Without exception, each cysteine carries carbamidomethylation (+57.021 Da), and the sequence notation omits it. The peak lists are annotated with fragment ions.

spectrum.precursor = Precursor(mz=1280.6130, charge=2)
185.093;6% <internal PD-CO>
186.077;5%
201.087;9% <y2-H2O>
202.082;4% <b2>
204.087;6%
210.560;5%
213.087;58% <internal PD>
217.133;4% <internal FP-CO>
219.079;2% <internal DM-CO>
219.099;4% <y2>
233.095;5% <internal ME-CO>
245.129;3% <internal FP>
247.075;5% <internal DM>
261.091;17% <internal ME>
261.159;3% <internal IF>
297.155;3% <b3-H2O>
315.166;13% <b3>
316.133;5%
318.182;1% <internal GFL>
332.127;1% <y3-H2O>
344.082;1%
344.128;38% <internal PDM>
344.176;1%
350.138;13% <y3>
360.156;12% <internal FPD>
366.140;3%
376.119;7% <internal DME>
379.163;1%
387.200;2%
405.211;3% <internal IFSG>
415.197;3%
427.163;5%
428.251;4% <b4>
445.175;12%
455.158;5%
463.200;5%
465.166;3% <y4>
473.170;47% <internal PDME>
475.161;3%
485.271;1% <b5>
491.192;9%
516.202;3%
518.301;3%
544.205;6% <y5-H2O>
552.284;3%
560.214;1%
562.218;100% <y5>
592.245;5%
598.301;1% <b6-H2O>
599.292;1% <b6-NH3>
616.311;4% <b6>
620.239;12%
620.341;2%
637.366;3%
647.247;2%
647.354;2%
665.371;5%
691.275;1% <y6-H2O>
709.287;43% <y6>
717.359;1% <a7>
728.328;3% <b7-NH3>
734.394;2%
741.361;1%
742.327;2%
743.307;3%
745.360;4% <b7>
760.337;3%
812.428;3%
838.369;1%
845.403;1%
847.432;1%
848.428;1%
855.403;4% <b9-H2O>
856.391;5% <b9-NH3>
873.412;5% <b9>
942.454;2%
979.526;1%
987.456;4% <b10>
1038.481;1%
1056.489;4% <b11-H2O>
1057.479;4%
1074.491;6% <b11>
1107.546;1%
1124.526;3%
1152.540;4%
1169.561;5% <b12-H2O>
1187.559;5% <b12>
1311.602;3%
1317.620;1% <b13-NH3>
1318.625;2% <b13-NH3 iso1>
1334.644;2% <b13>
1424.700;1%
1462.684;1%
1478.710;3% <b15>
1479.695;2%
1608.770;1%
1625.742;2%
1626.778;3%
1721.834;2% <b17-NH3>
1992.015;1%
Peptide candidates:
1) NSLLGMEGANSIFSGFLLFPDMEA (almost certain, 99%)
Modifications: none; Chemical formula: C115H174N26O36S2; Precursor mass error: +3.5 ppm; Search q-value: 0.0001; Protein: Complement C1q subcomponent subunit B (C1QB, P02746); Residues: 230-253; Protein's organism: Homo sapiens; Measured neutral mass: 2559.211 Da; Order not fixed by the main ion series: N1-S2, G8-A9, S14-G15, F16-L18, E23-A24

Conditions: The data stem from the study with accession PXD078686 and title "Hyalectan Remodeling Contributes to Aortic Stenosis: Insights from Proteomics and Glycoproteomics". Biological source: Homo sapiens. Digestion of the proteins employed trypsin. Measured on Q Exactive HF (HCD).